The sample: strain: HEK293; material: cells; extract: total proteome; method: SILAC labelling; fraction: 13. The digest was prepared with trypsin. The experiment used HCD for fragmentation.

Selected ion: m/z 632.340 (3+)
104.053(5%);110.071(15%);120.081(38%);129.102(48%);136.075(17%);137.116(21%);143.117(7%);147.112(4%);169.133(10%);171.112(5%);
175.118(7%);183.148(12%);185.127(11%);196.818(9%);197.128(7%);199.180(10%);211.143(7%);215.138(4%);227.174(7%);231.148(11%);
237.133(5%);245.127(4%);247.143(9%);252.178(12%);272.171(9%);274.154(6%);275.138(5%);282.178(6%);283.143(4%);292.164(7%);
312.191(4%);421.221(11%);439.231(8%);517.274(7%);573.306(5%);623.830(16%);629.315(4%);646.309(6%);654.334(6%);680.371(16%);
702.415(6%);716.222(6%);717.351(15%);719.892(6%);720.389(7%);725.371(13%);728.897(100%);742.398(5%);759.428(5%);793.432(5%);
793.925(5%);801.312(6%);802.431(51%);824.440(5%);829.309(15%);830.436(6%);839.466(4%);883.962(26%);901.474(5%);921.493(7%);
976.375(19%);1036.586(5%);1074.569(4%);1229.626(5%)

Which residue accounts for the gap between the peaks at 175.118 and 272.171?
The distance between the peaks is 97.053, which fits the residue mass of proline (P), 97.053.

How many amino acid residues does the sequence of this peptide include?
Number of residues: 16.

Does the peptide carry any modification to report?
No, there is none to report.

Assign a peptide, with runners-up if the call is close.
KYFPLTASEVLSMRPR
Conf.: almost certain, 99%
Next best: none in contention

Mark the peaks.
104.053 = immonium M, 120.081 = immonium F, 136.075 = immonium Y, 175.118 = y1, 183.148 = internal PL-28, 197.128 = internal LT-18, 211.143 = internal PL, 215.138 = internal LT, 245.127 = internal FP, 272.171 = y2, 274.154 = b2-18, 275.138 = b2-17, 292.164 = b2, 312.191 = internal PLT, 421.221 = b3-18, 439.231 = b3, 573.306 = y10^2, 623.830 = y11^2, 629.315 = y5-17, 680.371 = y12^2, 719.892 = y13-18^2, 720.389 = y13-17^2, 725.371 = b13-18^2, 728.897 = y13^2, 742.398 = y6-17, 759.428 = y6, 793.432 = y14-18^2, 793.925 = y14-17^2, 802.431 = y14^2, 883.962 = y15^2, 1074.569 = y9, 1229.626 = y11-17

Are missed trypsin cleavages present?
1 in total, after K1.

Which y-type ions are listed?
y1, y2, y6, y9, y10, y11, y12, y13, y14 and y15.